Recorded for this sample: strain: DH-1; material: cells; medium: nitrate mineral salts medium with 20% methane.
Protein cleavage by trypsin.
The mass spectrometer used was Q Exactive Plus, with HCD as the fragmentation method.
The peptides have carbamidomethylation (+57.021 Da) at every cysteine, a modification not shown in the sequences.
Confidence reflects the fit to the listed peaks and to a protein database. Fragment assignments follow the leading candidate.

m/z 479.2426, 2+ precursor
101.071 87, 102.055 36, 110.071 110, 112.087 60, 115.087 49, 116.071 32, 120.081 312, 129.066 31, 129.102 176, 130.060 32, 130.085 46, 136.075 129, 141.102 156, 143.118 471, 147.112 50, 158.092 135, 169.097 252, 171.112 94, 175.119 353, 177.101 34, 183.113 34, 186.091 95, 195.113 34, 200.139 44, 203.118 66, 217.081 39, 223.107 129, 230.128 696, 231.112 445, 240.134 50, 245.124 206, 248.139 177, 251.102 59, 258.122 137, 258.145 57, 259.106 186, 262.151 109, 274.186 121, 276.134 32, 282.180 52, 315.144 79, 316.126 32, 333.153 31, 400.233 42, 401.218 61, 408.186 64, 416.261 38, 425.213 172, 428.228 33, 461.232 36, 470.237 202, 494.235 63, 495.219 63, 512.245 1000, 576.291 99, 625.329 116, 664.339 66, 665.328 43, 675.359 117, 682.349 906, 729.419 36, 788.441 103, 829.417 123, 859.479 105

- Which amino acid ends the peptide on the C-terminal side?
  Arginine, written R.

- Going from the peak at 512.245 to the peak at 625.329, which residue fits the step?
  Gap: 113.084 | Match: leucine or isoleucine (L/I) | Residue mass: 113.084

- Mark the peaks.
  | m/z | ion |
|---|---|
| 175.119 | y1 |
| 262.151 | y2 |
| 425.213 | y3 |
| 512.245 | y4 |
| 625.329 | y5 |
| 682.349 | y6 |
| 829.417 | y7 |
| 276.134 | b2 |
| 333.153 | b3 |
| 158.092 | y1-NH3 |
| 245.124 | y2-NH3 |
| 408.186 | y3-NH3 |
| 494.235 | y4-H2O |
| 495.219 | y4-NH3 |
| 664.339 | y6-H2O |
| 665.328 | y6-NH3 |
| 258.122 | b2-H2O |
| 259.106 | b2-NH3 |
| 315.144 | b3-H2O |
| 316.126 | b3-NH3 |
| 428.228 | b4-H2O |
| 101.071 | a1 |
| 248.139 | a2 |
| 470.237 | parent-H2O 2+ |
| 143.118 | internal GI-CO |
| 171.112 | internal GI |
| 223.107 | internal SY-CO |
| 240.134 | internal GIS-H2O |
| 251.102 | internal SY |
| 258.145 | internal GIS |
| 112.087 | immonium R-NH3 |
| 120.081 | immonium F |
| 136.075 | immonium Y |

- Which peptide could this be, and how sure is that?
  1) QFGISYSR: 99%

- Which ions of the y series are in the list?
  y1, y2, y3, y4, y5, y6 and y7.

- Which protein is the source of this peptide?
  Large ribosomal subunit protein bL20 (rplT, A0A291IIV4, Methylomonas koyamae), residues 71 to 78.